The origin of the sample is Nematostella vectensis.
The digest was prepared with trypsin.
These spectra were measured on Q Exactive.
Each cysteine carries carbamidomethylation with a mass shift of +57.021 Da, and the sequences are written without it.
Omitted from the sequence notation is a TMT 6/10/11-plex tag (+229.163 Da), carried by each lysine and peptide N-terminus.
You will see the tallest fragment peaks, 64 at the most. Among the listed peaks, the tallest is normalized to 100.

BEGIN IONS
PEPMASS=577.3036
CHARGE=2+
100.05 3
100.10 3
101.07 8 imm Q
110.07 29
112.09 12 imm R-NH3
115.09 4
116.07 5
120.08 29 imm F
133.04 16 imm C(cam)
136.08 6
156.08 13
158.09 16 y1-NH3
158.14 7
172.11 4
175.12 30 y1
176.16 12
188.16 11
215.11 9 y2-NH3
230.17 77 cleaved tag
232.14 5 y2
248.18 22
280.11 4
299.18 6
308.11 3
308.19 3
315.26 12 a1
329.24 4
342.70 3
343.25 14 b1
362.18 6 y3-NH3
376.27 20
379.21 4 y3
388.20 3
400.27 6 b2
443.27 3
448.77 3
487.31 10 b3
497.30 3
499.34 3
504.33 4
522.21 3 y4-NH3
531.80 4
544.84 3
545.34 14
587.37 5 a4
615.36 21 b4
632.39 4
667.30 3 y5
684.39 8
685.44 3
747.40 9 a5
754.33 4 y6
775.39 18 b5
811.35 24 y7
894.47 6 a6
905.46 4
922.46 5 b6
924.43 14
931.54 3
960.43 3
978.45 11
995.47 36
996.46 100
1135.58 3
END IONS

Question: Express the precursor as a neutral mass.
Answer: The expression (m/z − 1.00728) × 2 evaluates to 1152.593 Da.

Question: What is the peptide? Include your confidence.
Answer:
- LGSQCFGR, secure